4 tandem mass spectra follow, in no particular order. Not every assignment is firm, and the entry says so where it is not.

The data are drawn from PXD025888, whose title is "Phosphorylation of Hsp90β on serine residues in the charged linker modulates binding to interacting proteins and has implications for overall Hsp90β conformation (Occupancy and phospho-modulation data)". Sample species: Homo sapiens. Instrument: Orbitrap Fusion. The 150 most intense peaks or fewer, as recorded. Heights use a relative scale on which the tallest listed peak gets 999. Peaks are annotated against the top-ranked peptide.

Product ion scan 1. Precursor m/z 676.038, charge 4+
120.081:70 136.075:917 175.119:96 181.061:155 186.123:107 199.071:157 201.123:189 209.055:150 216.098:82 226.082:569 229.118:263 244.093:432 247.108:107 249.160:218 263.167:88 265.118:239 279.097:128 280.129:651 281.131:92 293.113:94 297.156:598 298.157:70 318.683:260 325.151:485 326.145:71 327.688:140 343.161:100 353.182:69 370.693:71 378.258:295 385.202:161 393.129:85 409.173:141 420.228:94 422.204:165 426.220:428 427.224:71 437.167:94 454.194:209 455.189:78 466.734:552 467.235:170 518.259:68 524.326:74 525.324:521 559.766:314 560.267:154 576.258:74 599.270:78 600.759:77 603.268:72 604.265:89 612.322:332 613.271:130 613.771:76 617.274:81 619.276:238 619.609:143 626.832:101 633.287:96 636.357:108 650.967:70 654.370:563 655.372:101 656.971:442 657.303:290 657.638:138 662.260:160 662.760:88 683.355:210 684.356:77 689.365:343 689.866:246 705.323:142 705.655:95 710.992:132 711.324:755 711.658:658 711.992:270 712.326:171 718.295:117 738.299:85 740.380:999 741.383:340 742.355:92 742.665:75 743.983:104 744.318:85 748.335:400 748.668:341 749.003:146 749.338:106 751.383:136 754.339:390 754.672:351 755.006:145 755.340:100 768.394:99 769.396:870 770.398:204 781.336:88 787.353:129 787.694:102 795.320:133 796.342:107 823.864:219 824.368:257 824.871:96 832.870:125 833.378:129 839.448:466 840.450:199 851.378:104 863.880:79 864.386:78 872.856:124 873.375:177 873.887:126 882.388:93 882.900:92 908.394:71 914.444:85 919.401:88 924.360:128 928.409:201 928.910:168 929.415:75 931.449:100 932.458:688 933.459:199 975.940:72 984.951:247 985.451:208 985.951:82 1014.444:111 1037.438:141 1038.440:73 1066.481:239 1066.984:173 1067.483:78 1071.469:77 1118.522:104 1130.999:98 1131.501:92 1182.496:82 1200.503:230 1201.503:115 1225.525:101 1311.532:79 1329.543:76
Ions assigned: 378.258 = y3, 525.324 = y4, 263.167 = y4²⁺, 654.370 = y5, 327.688 = y5²⁺, 769.396 = y6, 385.202 = y6²⁺, 932.458 = y7, 466.734 = y7²⁺, 1118.522 = y9, 559.766 = y9²⁺, 617.274 = y10²⁺, 743.983 = y17³⁺, 244.093 = b2, 343.161 = b3, 636.357 = y5-H2O, 318.683 = y5-H2O²⁺, 751.383 = y6-H2O, 914.444 = y7-H2O, 863.880 = y14-H3PO4²⁺, 928.409 = y15-H3PO4²⁺, 984.951 = y16-H3PO4²⁺, 1066.481 = y17-H3PO4²⁺, 1130.999 = y18-H3PO4²⁺, 226.082 = b2-H2O, 325.151 = b3-H2O, 454.194 = b4-H2O, 216.098 = a2, 201.123 = internal VE-CO, 229.118 = internal VE, 265.118 = internal EY-CO, 279.097 = internal YD, 293.113 = internal EY, 120.081 = imm. F, 136.075 = imm. Y, 455.189 = b4-H2O 13C, 467.235 = y7²⁺ 13C, 560.267 = y9²⁺ 13C, 655.372 = y5 13C, 744.318 = y17³⁺ 13C, 770.398 = y6 13C, 864.386 = y14-H3PO4²⁺ 13C, 928.910 = y15-H3PO4²⁺ 13C, 929.415 = y15-H3PO4²⁺ 13C2, 933.459 = y7 13C, 985.451 = y16-H3PO4²⁺ 13C, 985.951 = y16-H3PO4²⁺ 13C2, 1066.984 = y17-H3PO4²⁺ 13C, 1067.483 = y17-H3PO4²⁺ 13C2, 1131.501 = y18-H3PO4²⁺ 13C
First choice: ENVEYIER[Label:13C(6)15N(4)]EES[Phospho]DGEYDEFGR[Label:13C(6)15N(4)]K[Label:13C(6)15N(2)]
Probability: 0.99

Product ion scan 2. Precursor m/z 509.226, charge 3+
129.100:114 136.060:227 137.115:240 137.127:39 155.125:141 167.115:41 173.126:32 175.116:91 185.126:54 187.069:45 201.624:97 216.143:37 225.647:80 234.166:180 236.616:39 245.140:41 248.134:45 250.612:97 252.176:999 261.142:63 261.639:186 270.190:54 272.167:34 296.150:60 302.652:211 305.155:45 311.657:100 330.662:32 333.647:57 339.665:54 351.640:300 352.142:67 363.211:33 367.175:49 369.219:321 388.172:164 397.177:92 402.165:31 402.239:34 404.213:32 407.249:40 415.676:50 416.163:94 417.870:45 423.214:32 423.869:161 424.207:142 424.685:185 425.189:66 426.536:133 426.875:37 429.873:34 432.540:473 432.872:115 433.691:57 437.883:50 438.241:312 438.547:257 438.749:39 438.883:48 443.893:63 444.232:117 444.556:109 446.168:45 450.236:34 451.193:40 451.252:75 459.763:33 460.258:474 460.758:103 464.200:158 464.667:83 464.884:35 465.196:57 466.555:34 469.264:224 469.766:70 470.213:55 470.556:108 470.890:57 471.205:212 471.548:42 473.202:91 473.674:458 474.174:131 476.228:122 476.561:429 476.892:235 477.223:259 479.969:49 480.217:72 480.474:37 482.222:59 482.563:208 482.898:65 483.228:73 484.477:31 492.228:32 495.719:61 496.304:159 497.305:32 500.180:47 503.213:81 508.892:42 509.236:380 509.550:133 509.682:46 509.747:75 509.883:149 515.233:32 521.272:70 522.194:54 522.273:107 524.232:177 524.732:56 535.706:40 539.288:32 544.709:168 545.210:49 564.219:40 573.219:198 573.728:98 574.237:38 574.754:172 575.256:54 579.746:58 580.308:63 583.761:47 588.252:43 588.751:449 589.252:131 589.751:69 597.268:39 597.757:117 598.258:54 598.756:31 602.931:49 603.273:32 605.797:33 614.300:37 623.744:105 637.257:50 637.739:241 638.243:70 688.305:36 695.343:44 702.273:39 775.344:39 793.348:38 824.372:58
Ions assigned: 155.125 = y1, 252.176 = y2, 438.241 = y4, 580.308 = y6, 695.343 = y7, 824.372 = y8, 167.115 = b2²⁺, 250.612 = b3²⁺, 702.273 = b5, 351.640 = b5²⁺, 416.163 = b6²⁺, 473.674 = b7²⁺, 544.709 = b9²⁺, 573.219 = b10²⁺, 637.739 = b11²⁺, 137.115 = y1-H2O, 234.166 = y2-H2O, 363.211 = y3-H2O, 402.239 = b3-H3PO4, 201.624 = b3-H3PO4²⁺, 245.140 = b4-H3PO4²⁺, 302.652 = b5-H3PO4²⁺, 367.175 = b6-H3PO4²⁺, 424.685 = b7-H3PO4²⁺, 464.667 = b7-H2O²⁺, 500.180 = b8-H2O²⁺, 495.719 = b9-H3PO4²⁺, 535.706 = b9-H2O²⁺, 524.232 = b10-H3PO4²⁺, 564.219 = b10-H2O²⁺, 588.751 = b11-H3PO4²⁺, 476.561 = precursor-H3PO4³⁺, 503.213 = precursor-H2O³⁺, 187.069 = internal DA, 352.142 = b5²⁺ 13C, 425.189 = b7-H3PO4²⁺ 13C, 474.174 = b7²⁺ 13C, 476.892 = precursor-H3PO4³⁺ 13C, 477.223 = precursor-H3PO4³⁺ 13C2, 524.732 = b10-H3PO4²⁺ 13C, 545.210 = b9²⁺ 13C, 573.728 = b10²⁺ 13C, 574.237 = b10²⁺ 13C2, 589.252 = b11-H3PO4²⁺ 13C, 589.751 = b11-H3PO4²⁺ 13C2, 638.243 = b11²⁺ 13C
First choice: R[Label:13C(6)15N(4)]R[Label:13C(6)15N(4)]S[Phospho]SDEDAAGEPK[Label:13C(6)15N(2)]
Probability: 0.75
Could also be: R[Label:13C(6)15N(4)]R[Label:13C(6)15N(4)]SS[Phospho]DEDAAGEPK[Label:13C(6)15N(2)] [0.20]
The peaks do not settle the modification site.

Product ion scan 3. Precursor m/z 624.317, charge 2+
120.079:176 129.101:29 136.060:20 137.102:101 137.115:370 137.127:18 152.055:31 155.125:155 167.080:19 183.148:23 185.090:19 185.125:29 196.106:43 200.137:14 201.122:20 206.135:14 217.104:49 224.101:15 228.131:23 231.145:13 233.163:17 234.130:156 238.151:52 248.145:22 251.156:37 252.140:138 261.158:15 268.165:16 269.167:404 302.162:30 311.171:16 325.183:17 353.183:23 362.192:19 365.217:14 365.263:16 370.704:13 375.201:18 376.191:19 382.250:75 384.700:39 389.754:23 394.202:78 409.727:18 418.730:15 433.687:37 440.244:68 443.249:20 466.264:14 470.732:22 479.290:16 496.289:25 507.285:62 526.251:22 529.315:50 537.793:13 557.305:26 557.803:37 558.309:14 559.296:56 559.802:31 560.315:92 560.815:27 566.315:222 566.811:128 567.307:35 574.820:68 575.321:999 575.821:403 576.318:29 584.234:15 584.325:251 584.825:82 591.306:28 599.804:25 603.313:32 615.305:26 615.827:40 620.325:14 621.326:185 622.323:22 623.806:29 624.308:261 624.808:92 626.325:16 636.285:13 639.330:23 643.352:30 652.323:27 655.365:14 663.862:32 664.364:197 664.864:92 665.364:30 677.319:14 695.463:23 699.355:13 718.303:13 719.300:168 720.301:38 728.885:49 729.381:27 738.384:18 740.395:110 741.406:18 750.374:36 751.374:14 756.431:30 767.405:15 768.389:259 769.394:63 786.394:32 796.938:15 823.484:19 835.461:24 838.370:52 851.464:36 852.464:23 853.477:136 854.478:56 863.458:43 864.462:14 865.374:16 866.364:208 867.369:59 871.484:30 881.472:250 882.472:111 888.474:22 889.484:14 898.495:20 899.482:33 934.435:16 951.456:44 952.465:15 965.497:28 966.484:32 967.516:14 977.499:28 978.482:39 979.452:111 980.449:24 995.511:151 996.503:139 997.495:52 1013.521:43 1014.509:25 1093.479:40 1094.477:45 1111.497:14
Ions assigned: 155.125 = y1, 269.167 = y2, 382.250 = y3, 529.315 = y4, 643.352 = y5, 756.431 = y6, 238.151 = b2, 325.183 = b3, 719.300 = b6, 866.364 = b7, 433.687 = b7²⁺, 979.452 = b8, 1093.479 = b9, 137.115 = y1-H2O, 251.156 = y2-H2O, 252.140 = y2-NH3, 365.217 = y3-NH3, 626.325 = y5-NH3, 394.202 = b4-H3PO4, 507.285 = b5-H3PO4, 621.326 = b6-H3PO4, 311.171 = b6-H3PO4²⁺, 768.389 = b7-H3PO4, 384.700 = b7-H3PO4²⁺, 881.472 = b8-H3PO4, 995.511 = b9-H3PO4, 838.370 = a7, 951.456 = a8, 575.321 = precursor-H3PO4²⁺, 615.305 = precursor-H2O²⁺, 624.308 = precursor²⁺, 200.137 = internal LN-CO, 228.131 = internal LN, 233.163 = internal FL-CO, 261.158 = internal FL, 375.201 = internal LNF, 120.079 = imm. F, 575.821 = precursor-H3PO4²⁺ 13C, 576.318 = precursor-H3PO4²⁺ 13C2, 622.323 = b6-H3PO4 13C, 624.808 = precursor²⁺ 13C, 720.301 = b6 13C, 769.394 = b7-H3PO4 13C, 867.369 = b7 13C, 882.472 = b8-H3PO4 13C, 952.465 = a8 13C, 980.449 = b8 13C, 996.503 = b9-H3PO4 13C, 997.495 = b9-H3PO4 13C2, 1094.477 = b9 13C
First choice: R[Label:13C(6)15N(4)]ASS[Phospho]LNFLNK[Label:13C(6)15N(2)]
Probability: 0.90
Could also be: R[Label:13C(6)15N(4)]AS[Phospho]SLNFLNK[Label:13C(6)15N(2)] [0.05]
The peaks do not settle the modification site.

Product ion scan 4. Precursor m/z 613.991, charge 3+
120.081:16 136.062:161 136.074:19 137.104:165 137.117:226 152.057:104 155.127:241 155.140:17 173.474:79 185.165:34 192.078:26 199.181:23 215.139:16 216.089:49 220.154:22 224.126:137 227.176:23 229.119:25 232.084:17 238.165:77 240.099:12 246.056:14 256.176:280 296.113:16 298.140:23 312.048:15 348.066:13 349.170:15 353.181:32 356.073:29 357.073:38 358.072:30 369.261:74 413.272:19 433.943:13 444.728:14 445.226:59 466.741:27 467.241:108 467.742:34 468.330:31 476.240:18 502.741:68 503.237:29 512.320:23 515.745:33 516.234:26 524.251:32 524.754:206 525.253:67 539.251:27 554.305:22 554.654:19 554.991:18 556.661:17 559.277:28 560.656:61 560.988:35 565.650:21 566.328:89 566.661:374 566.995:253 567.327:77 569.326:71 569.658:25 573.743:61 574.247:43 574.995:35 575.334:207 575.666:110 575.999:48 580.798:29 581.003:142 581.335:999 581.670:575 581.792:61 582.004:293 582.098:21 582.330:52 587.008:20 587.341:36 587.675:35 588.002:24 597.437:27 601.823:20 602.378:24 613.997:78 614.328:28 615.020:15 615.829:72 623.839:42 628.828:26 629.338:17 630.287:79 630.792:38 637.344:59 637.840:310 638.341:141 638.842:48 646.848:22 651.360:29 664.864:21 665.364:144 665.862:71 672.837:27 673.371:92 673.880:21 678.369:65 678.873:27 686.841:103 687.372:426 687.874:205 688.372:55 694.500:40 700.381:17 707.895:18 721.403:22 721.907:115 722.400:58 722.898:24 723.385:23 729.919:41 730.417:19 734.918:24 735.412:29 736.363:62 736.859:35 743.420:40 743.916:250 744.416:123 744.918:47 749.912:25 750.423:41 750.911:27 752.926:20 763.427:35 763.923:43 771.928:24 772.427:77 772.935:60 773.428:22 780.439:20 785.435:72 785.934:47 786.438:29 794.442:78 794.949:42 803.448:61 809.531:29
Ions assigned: 155.127 = y1, 256.176 = y2, 369.261 = y3, 468.330 = y4, 694.500 = y6, 809.531 = y7, 602.378 = y10²⁺, 516.234 = b8²⁺, 573.743 = b9²⁺, 630.287 = b10²⁺, 736.363 = b12²⁺, 137.117 = y1-H2O, 238.165 = y2-H2O, 120.081 = y2-NH3²⁺, 539.251 = b5-H3PO4, 353.181 = b6-H3PO4²⁺, 467.241 = b8-H3PO4²⁺, 524.754 = b9-H3PO4²⁺, 637.840 = b11-H3PO4²⁺, 687.372 = b12-H3PO4²⁺, 743.916 = b13-H3PO4²⁺, 794.442 = b14-H3PO4²⁺, 581.335 = precursor-H3PO4³⁺, 613.997 = precursor³⁺, 199.181 = internal II-CO, 215.139 = internal LT, 227.176 = internal II, 229.119 = internal LD, 467.742 = b8-H3PO4²⁺ 13C, 525.253 = b9-H3PO4²⁺ 13C, 574.247 = b9²⁺ 13C, 581.670 = precursor-H3PO4³⁺ 13C, 582.004 = precursor-H3PO4³⁺ 13C2, 582.330 = precursor-H3PO4³⁺ 13C3, 614.328 = precursor³⁺ 13C, 630.792 = b10²⁺ 13C, 638.341 = b11-H3PO4²⁺ 13C, 638.842 = b11-H3PO4²⁺ 13C2, 687.874 = b12-H3PO4²⁺ 13C, 688.372 = b12-H3PO4²⁺ 13C2, 736.859 = b12²⁺ 13C, 744.416 = b13-H3PO4²⁺ 13C, 744.918 = b13-H3PO4²⁺ 13C2, 794.949 = b14-H3PO4²⁺ 13C
First choice: S[Phospho]TSR[Label:13C(6)15N(4)]DR[Label:13C(6)15N(4)]LDDIIVLTK[Label:13C(6)15N(2)]
Probability: 0.60
Could also be: STS[Phospho]R[Label:13C(6)15N(4)]DR[Label:13C(6)15N(4)]LDDIIVLTK[Label:13C(6)15N(2)] [0.30]; ST[Phospho]SR[Label:13C(6)15N(4)]DR[Label:13C(6)15N(4)]LDDIIVLTK[Label:13C(6)15N(2)] [0.10]
The peaks do not settle the modification site.